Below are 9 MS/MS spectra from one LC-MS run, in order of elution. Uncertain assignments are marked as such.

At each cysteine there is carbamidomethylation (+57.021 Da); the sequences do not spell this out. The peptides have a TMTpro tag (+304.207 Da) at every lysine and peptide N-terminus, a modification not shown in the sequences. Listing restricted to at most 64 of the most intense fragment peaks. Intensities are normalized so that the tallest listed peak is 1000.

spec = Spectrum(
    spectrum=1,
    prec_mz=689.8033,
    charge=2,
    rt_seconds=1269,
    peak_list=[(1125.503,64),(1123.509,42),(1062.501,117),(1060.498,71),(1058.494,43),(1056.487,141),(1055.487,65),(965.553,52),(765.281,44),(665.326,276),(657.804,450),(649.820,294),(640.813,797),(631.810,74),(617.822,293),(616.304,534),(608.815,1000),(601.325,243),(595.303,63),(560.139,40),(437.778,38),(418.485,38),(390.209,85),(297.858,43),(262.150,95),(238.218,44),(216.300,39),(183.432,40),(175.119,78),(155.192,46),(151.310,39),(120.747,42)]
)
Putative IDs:
* SGM(+15.99)S(+79.97)PEQSR | good
* S(+79.97)GM(+15.99)SPEQSR | speculative
Marked peaks (first sequence): 175.12 is y(1), 262.15 is y(2), 390.21 is y(3), 616.30 is y(5), 640.81 is parent-H3PO4^2, 657.80 is parent-CH4SO^2, 665.33 is b(4)-H3PO4, 765.28 is y(6)-H2O

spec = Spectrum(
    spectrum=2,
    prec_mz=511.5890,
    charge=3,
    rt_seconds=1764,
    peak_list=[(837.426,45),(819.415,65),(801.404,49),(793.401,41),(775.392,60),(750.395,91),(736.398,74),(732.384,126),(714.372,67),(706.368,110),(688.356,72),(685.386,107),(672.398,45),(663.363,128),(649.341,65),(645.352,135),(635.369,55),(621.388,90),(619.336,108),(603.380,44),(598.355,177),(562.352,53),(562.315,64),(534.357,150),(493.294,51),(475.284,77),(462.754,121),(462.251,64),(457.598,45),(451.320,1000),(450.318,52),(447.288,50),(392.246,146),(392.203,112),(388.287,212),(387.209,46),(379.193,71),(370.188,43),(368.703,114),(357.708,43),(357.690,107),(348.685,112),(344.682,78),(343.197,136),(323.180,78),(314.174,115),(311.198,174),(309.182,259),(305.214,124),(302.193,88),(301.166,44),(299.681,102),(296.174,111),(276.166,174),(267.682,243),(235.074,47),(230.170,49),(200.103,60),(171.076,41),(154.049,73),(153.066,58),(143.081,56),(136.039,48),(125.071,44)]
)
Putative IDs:
* STS(+79.97)TSSM(+15.99)K | fair
* STSTS(+79.97)SM(+15.99)K | speculative
* STST(+79.97)SSM(+15.99)K | speculative
Marked peaks (first sequence): 267.68 is y(2)-CH4SO^2, 299.68 is y(2)^2, 305.21 is intact tag, 311.20 is y(3)-CH4SO^2, 343.20 is y(3)^2, 392.25 is b(1), 451.32 is y(1), 475.28 is b(2)-H2O, 493.29 is b(2), 534.36 is y(2)-CH4SO, 562.32 is b(3)-H3PO4, 598.36 is y(2), 621.39 is y(3)-CH4SO, 663.36 is b(4)-H3PO4, 685.39 is y(3), 750.40 is b(5)-H3PO4, 837.43 is b(6)-H3PO4

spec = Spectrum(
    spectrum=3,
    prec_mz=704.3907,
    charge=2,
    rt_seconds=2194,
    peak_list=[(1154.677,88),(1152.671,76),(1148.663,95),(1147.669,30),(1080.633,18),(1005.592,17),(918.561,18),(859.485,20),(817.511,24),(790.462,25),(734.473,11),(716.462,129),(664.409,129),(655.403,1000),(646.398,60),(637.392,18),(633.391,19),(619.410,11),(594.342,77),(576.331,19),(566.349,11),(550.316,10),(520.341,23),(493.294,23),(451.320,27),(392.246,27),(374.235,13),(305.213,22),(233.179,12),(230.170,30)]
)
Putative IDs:
* STTPVS(+79.97)K | firm
Marked peaks: 305.21 is intact tag, 392.25 is b(1), 451.32 is y(1), 493.29 is b(2), 520.34 is y(2)-H3PO4, 566.35 is a(3), 576.33 is b(3)-H2O, 594.34 is b(3), 619.41 is y(3)-H3PO4, 655.40 is parent-H3PO4^2, 716.46 is y(4)-H3PO4, 790.46 is b(5), 817.51 is y(5)-H3PO4, 859.49 is b(6)-H3PO4, 918.56 is y(6)-H3PO4

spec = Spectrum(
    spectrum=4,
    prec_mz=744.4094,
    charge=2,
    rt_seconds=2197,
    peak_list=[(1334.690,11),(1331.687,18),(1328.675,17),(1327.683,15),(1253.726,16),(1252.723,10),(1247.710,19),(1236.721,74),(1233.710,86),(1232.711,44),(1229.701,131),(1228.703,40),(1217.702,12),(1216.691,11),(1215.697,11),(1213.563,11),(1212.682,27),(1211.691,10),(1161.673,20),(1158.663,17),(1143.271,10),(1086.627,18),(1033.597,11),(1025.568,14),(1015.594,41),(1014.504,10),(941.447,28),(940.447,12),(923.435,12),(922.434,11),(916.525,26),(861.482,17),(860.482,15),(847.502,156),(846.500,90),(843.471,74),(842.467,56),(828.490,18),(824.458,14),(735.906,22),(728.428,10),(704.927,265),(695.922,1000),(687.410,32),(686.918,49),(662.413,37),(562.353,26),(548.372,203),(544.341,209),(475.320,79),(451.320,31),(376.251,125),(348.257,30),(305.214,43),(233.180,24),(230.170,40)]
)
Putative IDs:
* AVS(+79.97)PSNPK | firm
Marked peaks: 305.21 is intact tag, 348.26 is a(1), 376.25 is b(1), 451.32 is y(1), 475.32 is b(2), 544.34 is b(3)-H3PO4, 548.37 is y(2), 662.41 is y(3), 728.43 is b(5)-H3PO4, 828.49 is y(5)-H2O, 842.47 is b(6)-H3PO4, 846.50 is y(5), 922.43 is b(6)-H2O, 923.44 is b(6)-H2O 13C, 940.45 is b(6)

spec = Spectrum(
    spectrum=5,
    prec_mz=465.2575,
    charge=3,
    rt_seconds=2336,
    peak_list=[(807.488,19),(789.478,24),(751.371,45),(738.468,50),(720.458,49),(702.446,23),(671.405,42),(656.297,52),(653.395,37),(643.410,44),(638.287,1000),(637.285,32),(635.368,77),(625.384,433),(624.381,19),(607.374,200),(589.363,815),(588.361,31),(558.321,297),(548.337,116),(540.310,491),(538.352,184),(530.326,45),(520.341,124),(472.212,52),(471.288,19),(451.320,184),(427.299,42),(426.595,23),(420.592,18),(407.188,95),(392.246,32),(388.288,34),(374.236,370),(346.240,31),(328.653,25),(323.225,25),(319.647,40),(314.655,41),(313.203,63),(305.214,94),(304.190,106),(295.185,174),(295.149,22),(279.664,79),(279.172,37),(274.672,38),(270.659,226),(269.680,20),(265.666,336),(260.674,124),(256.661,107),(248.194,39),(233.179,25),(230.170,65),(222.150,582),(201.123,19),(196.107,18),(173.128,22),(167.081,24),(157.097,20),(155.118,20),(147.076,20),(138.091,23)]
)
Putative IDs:
* S(+79.97)PSLSSK | firm
Marked peaks: 260.67 is y(2)-H2O^2, 269.68 is y(2)^2, 304.19 is y(3)-H2O^2, 305.21 is intact tag, 451.32 is y(1), 471.29 is b(2)-H3PO4, 472.21 is b(1), 520.34 is y(2)-H2O, 538.35 is y(2), 558.32 is b(3)-H3PO4, 607.37 is y(3)-H2O, 625.38 is y(3), 638.29 is b(3)-H2O, 656.30 is b(3), 671.41 is b(4)-H3PO4, 720.46 is y(4)-H2O, 738.47 is y(4), 751.37 is b(4)-H2O, 807.49 is y(5)-H2O

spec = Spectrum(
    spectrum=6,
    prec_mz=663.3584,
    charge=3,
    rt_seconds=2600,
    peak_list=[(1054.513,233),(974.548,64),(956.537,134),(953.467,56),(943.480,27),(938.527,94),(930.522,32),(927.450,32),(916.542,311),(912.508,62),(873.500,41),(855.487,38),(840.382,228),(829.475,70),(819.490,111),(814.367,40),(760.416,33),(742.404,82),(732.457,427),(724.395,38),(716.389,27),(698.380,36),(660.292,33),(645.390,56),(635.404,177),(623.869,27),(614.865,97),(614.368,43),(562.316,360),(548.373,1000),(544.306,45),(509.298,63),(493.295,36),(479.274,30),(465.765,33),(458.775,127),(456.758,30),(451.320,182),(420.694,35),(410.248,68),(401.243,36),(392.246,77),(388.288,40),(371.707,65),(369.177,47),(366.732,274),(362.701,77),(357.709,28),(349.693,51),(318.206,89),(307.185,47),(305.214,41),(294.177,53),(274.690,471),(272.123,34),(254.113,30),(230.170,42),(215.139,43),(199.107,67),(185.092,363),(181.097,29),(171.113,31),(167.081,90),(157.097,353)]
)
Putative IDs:
* STS(+79.97)PTLTPSPSPK | firm
Marked peaks: 157.10 is PS-CO internal, 167.08 is PS-H2O internal, 171.11 is PT-CO internal, 181.10 is PT-H2O internal, 185.09 is PS internal, 199.11 is PT internal, 215.14 is TL internal, 254.11 is SPS-H2O internal, 272.12 is SPS internal, 274.69 is y(2)^2, 305.21 is intact tag, 318.21 is y(3)^2, 366.73 is y(4)^2, 369.18 is PSPS internal, 392.25 is b(1), 401.24 is y(5)-H2O^2, 410.25 is y(5)^2, 451.32 is y(1), 458.78 is y(6)^2, 493.30 is b(2), 509.30 is y(7)^2, 548.37 is y(2), 562.32 is b(3)-H3PO4, 635.40 is y(3), 660.29 is b(3), 732.46 is y(4), 760.42 is b(5)-H3PO4, 819.49 is y(5), 840.38 is b(5)-H2O, 873.50 is b(6)-H3PO4, 916.54 is y(6), 953.47 is b(6)-H2O, 974.55 is b(7)-H3PO4, 1054.51 is b(7)-H2O

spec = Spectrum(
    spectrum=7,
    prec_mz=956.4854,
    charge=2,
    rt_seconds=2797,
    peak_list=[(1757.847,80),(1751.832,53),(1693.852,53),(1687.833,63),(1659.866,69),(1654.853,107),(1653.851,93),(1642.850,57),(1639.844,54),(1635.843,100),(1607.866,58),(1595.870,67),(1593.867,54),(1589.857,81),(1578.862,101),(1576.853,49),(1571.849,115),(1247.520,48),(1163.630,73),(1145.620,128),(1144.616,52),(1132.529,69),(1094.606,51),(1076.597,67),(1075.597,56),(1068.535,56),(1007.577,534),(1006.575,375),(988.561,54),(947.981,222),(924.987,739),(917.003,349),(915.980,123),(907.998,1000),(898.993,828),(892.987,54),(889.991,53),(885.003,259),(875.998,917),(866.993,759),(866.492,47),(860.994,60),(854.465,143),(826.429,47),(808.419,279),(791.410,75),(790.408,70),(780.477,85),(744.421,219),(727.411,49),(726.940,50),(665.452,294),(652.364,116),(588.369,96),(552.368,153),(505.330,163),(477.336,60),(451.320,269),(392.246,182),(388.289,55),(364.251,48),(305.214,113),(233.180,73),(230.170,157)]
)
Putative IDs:
* SLM(+15.99)SS(+79.97)PEDLTK | good
* SLM(+15.99)S(+79.97)SPEDLTK | speculative
Marked peaks (first sequence): 305.21 is intact tag, 364.25 is a(1), 392.25 is b(1), 451.32 is y(1), 477.34 is a(2), 505.33 is b(2), 552.37 is y(2), 588.37 is b(3)-CH4SO, 652.36 is b(3), 665.45 is y(3), 780.48 is y(4), 808.42 is b(5)-H3PO4, 988.56 is y(6)-H2O, 1006.58 is y(6), 1075.60 is y(7)-H3PO4, 1076.60 is y(7)-H3PO4 13C, 1247.52 is b(8)

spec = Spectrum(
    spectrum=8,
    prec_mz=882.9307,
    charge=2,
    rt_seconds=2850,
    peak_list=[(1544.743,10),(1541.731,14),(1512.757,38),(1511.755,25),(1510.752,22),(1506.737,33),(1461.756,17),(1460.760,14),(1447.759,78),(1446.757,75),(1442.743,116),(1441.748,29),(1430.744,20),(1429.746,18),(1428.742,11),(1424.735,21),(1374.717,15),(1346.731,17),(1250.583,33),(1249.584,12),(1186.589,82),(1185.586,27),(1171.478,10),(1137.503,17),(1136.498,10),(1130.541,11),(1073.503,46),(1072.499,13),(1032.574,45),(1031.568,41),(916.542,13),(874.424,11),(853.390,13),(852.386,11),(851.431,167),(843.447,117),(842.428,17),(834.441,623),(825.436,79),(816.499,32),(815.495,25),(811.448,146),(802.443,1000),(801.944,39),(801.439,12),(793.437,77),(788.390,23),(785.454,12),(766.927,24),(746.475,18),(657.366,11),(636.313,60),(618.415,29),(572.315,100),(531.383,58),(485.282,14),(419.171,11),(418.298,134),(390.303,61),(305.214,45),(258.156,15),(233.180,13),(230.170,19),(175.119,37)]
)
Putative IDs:
* ILSQS(+79.97)TDSLNM(+15.99)R | good
Marked peaks: 175.12 is y(1), 258.16 is y(2)-CH4SO, 305.21 is intact tag, 390.30 is a(1), 418.30 is b(1), 419.17 is y(3)-NH3, 485.28 is y(4)-CH4SO, 531.38 is b(2), 572.32 is y(5)-CH4SO, 618.42 is b(3), 636.31 is y(5), 746.48 is b(4), 788.39 is y(7)-CH4SO, 815.50 is b(5)-H3PO4, 852.39 is y(7), 874.42 is parent-NH3^2, 916.54 is b(6)-H3PO4, 1031.57 is b(7)-H3PO4, 1032.57 is b(7)-H3PO4 13C, 1136.50 is y(10)-H3PO4, 1249.58 is y(11)-H3PO4

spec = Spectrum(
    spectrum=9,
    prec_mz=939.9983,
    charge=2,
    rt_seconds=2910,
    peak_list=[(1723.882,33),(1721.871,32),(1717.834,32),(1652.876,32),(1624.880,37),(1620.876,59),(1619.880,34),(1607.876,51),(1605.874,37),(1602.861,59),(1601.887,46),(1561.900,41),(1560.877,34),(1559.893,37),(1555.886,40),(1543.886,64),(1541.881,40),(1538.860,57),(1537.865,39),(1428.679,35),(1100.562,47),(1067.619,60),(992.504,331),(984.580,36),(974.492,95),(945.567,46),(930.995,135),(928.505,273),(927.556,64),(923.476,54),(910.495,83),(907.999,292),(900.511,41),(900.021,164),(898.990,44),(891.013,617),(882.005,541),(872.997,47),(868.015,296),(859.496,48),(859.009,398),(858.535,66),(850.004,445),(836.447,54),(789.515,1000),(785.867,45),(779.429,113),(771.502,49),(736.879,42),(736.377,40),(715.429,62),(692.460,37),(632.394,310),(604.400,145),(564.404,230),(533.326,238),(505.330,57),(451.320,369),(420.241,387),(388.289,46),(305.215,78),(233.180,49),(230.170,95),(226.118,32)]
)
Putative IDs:
* DLVM(+15.99)GSS(+79.97)PQLK | firm
Marked peaks: 226.12 is PQ internal, 305.22 is intact tag, 420.24 is b(1), 451.32 is y(1), 505.33 is a(2), 533.33 is b(2), 564.40 is y(2), 604.40 is a(3), 632.39 is b(3), 692.46 is y(3), 715.43 is b(4)-CH4SO, 771.50 is y(4)-H2O, 779.43 is b(4), 789.52 is y(4), 836.45 is b(5), 858.54 is y(5)-H3PO4, 891.01 is parent-H3PO4^2, 908.00 is parent-CH4SO^2, 923.48 is b(6), 931.00 is parent-H2O^2, 945.57 is y(6)-H3PO4, 992.50 is b(7)-H3PO4, 1100.56 is y(7), 1428.68 is b(10)

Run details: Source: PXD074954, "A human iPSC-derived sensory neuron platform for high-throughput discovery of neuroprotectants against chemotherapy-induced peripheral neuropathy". Sampled organism(s): Homo sapiens. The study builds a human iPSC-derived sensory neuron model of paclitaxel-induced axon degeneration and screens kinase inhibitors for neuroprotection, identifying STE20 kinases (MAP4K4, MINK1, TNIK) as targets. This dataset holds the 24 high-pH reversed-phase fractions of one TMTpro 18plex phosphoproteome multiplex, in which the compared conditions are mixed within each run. Digestion protease: trypsin. The peptide ions were fragmented by HCD; the mass spectrometer was Orbitrap Ascend.